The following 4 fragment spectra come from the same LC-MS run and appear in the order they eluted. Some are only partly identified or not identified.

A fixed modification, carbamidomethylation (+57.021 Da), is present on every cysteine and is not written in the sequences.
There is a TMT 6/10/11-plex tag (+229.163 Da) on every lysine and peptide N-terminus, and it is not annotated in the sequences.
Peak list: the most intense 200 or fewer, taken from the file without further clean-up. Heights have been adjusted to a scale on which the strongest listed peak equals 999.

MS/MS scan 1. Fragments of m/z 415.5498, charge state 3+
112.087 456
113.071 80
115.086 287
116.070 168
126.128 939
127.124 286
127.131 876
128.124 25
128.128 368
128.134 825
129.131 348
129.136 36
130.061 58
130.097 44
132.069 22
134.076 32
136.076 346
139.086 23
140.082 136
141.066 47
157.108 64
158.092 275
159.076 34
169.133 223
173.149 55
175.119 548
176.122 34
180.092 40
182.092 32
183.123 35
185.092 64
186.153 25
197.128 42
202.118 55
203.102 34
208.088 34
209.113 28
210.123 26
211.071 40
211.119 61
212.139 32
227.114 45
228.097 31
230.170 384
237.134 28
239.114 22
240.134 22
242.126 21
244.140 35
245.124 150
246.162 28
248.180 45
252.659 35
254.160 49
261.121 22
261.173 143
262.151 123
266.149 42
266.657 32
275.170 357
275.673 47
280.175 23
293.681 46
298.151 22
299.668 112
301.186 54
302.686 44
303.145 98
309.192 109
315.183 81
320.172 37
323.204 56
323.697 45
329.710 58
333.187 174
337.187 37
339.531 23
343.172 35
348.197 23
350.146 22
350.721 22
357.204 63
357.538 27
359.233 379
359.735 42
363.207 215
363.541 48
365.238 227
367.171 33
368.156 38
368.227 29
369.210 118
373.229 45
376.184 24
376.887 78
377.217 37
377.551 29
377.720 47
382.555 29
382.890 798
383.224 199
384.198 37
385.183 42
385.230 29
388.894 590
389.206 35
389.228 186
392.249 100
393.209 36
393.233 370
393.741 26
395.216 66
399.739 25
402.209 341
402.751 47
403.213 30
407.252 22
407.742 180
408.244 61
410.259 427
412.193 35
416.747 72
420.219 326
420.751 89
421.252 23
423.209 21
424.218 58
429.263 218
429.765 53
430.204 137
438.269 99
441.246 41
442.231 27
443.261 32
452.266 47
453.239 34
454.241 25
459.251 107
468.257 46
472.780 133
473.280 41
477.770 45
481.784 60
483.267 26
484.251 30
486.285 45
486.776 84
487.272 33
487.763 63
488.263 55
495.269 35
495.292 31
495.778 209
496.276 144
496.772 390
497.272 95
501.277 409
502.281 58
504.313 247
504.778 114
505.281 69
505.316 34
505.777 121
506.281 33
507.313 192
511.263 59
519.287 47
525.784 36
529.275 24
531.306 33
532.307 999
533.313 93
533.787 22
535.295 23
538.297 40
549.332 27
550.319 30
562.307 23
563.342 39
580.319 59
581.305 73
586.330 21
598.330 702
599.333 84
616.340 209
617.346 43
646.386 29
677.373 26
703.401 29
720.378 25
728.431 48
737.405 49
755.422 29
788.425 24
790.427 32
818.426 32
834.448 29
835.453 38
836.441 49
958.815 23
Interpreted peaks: y1 175.119, y2 262.151, y3 333.187, b1 393.233, b2 549.332, b2++ 275.170, b3 646.386, b3++ 323.697, b4++ 373.229, y1-H2O 157.108, y1-NH3 158.092, y2-H2O 244.140, y2-NH3 245.124, y4-H3PO4 402.209, y5-H3PO4 501.277, y6-H3PO4 598.330, y6-H3PO4++ 299.668, y7-H3PO4++ 377.720, b2-NH3 532.307, b2-NH3++ 266.657, b4-NH3 728.431, b5-H3PO4++ 407.742, b6-H3PO4++ 443.261, b7-H3PO4++ 486.776, a1 365.238, p-H3PO4+++ 382.890, int AS-H2O 141.066, int AS 159.076, int PV-CO 169.133, int PV 197.128, int RP 254.160, imm(R-NH3) 112.087, imm(Y) 136.076, tag ion 230.170, reporter 126.128, reporter 127.124, reporter 127.131, reporter 128.124, reporter 128.128, reporter 128.134, reporter 129.131, reporter 129.136, y1 isotope 176.122, b2++ isotope 275.673, p-H3PO4+++ isotope 383.224, y4-H3PO4 isotope 403.213, b5-H3PO4++ isotope 408.244, y5-H3PO4 isotope 502.281, b2-NH3 isotope 533.313, y6-H3PO4 isotope 599.333
First choice: YRPVS[Phospho]ASR
Confidence in the match: high, 99%
Formula: C48[13C]4H87N15[15N]O17P | Bonds covered: 7 of 7 | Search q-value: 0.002 | Measured neutral mass: 1243.628 Da

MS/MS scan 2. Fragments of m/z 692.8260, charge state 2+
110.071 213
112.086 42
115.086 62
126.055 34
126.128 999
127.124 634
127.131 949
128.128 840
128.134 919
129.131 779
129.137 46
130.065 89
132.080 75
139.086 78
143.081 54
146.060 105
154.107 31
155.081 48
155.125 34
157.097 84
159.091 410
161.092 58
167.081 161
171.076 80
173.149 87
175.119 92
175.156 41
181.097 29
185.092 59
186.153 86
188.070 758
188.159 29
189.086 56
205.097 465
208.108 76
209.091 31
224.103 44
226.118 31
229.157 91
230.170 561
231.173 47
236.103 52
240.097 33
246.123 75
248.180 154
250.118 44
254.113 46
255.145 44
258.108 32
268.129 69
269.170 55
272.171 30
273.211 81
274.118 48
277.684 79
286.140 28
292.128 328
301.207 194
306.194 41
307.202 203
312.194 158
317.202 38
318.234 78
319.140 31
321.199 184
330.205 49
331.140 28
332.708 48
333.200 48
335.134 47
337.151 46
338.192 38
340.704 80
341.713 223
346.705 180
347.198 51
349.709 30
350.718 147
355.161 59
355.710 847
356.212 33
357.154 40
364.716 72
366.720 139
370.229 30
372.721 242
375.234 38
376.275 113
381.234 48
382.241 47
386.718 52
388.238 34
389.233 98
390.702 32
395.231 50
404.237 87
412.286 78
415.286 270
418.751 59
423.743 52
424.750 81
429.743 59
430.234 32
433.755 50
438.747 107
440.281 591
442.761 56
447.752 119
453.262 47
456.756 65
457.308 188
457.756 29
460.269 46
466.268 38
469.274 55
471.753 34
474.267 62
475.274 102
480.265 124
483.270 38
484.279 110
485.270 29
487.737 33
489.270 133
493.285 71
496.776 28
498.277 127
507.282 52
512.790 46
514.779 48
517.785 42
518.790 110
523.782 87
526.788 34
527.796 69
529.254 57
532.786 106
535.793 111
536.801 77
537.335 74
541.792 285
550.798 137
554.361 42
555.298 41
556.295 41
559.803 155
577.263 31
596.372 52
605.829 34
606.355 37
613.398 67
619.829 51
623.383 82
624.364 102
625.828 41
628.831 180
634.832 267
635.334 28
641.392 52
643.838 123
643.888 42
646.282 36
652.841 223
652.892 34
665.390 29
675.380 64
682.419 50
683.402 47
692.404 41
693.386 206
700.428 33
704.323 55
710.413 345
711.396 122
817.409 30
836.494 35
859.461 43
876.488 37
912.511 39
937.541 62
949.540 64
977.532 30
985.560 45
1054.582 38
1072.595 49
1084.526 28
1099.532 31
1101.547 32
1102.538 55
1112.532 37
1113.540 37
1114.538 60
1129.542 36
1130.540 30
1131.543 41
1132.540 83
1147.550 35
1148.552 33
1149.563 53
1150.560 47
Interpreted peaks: y1 205.097, y2 292.128, y5 577.263, b1 301.207, b2 457.308, b3 554.361, b4 641.392, y2-H2O 274.118, y6-H3PO4 646.282, b2-NH3 440.281, b3-NH3 537.335, b4-H2O 623.383, b4-NH3 624.364, b5-H3PO4 710.413, b5-H3PO4++ 355.710, b6-H3PO4++ 404.237, b7-H3PO4++ 447.752, b7-H2O++ 487.737, b8-H3PO4++ 498.277, b9-H3PO4++ 541.792, a1 273.211, a4 613.398, p-H3PO4++ 643.838, int PST-H2O 268.129, int PST 286.140, imm(R-NH3) 112.086, imm(W) 159.091, tag ion 230.170, reporter 126.128, reporter 127.124, reporter 127.131, reporter 128.128, reporter 128.134, reporter 129.131, reporter 129.137, tag ion isotope 231.173, b5-H3PO4++ isotope 356.212
First choice: ARPSS[Phospho]PSTSW
Confidence in the match: fairly high, 95%
Formula: C54[13C]4H91N15[15N]O21P | Bonds covered: 7 of 9 | Measured neutral mass: 1383.637 Da

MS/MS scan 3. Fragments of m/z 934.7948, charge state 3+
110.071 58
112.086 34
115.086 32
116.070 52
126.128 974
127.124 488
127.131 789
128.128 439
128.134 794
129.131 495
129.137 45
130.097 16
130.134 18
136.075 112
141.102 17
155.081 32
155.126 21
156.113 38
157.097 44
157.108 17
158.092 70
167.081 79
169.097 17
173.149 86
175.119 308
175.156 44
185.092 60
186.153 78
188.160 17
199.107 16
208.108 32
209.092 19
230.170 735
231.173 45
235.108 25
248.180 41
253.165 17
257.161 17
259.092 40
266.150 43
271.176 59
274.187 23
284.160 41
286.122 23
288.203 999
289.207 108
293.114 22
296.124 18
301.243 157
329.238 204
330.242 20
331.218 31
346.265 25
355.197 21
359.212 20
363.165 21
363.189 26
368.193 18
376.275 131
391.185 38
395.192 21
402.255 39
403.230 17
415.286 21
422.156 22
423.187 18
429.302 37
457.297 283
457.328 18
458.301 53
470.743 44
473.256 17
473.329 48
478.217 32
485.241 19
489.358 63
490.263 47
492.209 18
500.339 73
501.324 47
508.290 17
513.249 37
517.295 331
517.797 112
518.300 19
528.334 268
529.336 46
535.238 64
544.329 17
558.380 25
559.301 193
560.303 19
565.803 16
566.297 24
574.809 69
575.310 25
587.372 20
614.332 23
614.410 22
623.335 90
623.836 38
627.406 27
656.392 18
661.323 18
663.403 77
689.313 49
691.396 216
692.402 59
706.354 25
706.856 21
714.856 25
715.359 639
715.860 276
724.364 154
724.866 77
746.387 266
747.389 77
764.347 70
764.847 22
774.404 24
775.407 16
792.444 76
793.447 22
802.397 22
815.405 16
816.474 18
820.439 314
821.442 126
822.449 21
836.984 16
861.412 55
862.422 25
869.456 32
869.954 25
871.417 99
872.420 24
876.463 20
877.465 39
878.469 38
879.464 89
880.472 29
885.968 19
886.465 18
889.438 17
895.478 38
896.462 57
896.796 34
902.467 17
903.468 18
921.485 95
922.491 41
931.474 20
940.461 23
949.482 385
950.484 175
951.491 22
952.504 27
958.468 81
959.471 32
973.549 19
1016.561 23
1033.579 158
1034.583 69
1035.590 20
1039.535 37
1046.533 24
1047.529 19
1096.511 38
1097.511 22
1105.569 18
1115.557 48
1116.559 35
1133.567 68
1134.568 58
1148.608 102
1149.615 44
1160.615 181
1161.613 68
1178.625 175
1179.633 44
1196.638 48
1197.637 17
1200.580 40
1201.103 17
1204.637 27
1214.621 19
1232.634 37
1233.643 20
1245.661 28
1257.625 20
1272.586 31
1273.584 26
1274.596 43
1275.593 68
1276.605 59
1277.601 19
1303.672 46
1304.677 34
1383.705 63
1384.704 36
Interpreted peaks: y1 175.119, y2 288.203, y3 403.230, y4 490.263, y7 1033.579, y7++ 517.295, y8 1148.608, y8++ 574.809, y9 1245.661, y9++ 623.335, b1 329.238, b2 457.297, b3 528.334, b4 691.396, b5 820.439, b6 949.482, b7 1046.533, b8 1133.567, b9 1232.634, b10 1303.672, b18++ 1200.580, y1-H2O 157.108, y1-NH3 158.092, y2-NH3 271.176, y7-NH3 1016.561, y7-H2O++ 508.290, y8-H2O++ 565.803, y8-NH3++ 566.297, y9-H2O++ 614.332, b6-H2O 931.474, b8-H2O 1115.557, b9-H2O 1214.621, a1 301.243, a2 429.302, a3 500.339, a4 663.403, a5 792.444, a6 921.485, a8 1105.569, a9 1204.637, int PS-CO 157.097, int PS-H2O 167.081, int PS 185.092, int AY 235.108, int EE 259.092, int PSV-H2O 266.150, int PSV 284.160, int YE 293.114, int PSVA 355.197, int QAY 363.165, int GK 415.286, int YEE 422.156, int QAYE 492.209, int GKE 544.329, imm(R-NH3) 112.086, imm(Y) 136.075, tag ion 230.170, reporter 126.128, reporter 127.124, reporter 127.131, reporter 128.128, reporter 128.134, reporter 129.131, reporter 129.137, reporter 130.134, tag ion isotope 231.173, y2 isotope 289.207, b1 isotope 330.242, b2 isotope 458.301, y7++ isotope 517.797, y7++ 2nd isotope 518.300, b3 isotope 529.336, y8++ isotope 575.310, y9++ isotope 623.836, b4 isotope 692.402, a5 isotope 793.447, b5 isotope 821.442, b5 2nd isotope 822.449, a6 isotope 922.491, b6 isotope 950.484, b6 2nd isotope 951.491, y7 isotope 1034.583, y7 2nd isotope 1035.590, b7 isotope 1047.529, b8-H2O isotope 1116.559, b8 isotope 1134.568, y8 isotope 1149.615, b9 isotope 1233.643, b10 isotope 1304.677
First choice: VQAYEEPSVASS[Phospho]PN[Deamidated]GKESDLR
Confidence in the match: fairly high, 90%
Formula: C111[13C]8H191N28[15N]2O45P | Bonds covered: 17 of 20 | Measured neutral mass: 2801.363 Da

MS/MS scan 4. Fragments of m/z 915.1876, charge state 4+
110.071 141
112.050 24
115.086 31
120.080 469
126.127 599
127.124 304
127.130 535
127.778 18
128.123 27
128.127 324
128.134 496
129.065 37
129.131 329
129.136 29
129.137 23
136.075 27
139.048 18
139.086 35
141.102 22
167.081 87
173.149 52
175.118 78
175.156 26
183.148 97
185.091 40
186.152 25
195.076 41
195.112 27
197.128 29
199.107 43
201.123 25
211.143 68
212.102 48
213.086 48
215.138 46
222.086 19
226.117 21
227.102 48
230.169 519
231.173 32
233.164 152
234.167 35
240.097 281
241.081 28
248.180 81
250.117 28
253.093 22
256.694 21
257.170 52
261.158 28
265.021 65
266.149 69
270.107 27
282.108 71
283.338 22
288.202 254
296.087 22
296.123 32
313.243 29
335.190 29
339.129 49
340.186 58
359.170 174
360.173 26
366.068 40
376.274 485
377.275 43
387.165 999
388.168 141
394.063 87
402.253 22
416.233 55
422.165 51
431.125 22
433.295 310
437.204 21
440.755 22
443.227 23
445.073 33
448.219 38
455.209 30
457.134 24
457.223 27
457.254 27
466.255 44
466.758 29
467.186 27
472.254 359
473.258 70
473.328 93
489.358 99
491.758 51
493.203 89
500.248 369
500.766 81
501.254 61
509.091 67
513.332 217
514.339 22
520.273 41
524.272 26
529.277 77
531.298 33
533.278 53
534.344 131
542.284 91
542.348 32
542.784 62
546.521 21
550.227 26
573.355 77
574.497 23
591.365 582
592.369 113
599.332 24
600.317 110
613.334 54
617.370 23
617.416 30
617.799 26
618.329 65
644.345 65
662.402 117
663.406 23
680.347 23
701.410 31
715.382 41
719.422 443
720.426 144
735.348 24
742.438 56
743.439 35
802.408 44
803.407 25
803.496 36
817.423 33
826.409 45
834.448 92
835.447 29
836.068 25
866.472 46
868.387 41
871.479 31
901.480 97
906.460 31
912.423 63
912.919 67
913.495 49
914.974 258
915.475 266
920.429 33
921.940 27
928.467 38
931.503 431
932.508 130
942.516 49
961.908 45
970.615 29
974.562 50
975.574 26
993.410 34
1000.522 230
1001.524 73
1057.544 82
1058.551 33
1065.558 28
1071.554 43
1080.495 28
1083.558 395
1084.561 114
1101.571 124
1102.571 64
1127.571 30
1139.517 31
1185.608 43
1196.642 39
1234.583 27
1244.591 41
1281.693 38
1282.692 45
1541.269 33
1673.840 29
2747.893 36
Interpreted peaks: y1 376.274, y2 513.332, y2++ 257.170, y4 742.438, y5 871.479, y6 942.516, y7 1071.554, y9 1281.693, b3 531.298, b4 618.329, b5 715.382, b4-H2O 600.317, b6-H2O 826.409, b7-H2O 993.410, b10-H3PO4 1244.591, b16-H3PO4++ 912.423, b20-H3PO4++ 1139.517, imm(H) 110.071, tag ion 230.169, reporter 126.127, reporter 127.124, reporter 127.130, reporter 128.123, reporter 128.127, reporter 128.134, reporter 129.131, reporter 129.136, reporter 129.137, tag ion isotope 231.173, y1 isotope 377.275, y2 isotope 514.339, y4 isotope 743.439, b16-H3PO4++ isotope 912.919, y9 isotope 1282.692
First choice: TEASPES[Phospho]MLSPSHGSNPIEDPLEAETQHK via the M+1 peak
Confidence in the match: medium, 65%
Other candidates: TEAS[Phospho]PESMLSPSHGSNPIEDPLEAETQHK via the M+1 peak [very low, 15%]; TEASPESMLS[Phospho]PSHGSNPIEDPLEAETQHK via the M+1 peak [very low, 5%]
The fragments leave the site open.
Measured neutral mass: 3656.721 Da (M+1 peak)

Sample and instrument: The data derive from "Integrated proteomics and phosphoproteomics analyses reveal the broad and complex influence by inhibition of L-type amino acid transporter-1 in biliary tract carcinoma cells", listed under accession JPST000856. The sample was sourced from Homo sapiens. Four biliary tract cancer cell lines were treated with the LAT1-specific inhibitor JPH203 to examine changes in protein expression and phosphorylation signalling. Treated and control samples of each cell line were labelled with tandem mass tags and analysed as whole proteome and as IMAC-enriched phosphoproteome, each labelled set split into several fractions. Sample details: strain: HuCCT1; material: biliary tract cancer cells; extract: IMAC phosphopeptide enrichment. Peptides were produced with trypsin as the protease. The instrument used was Q Exactive.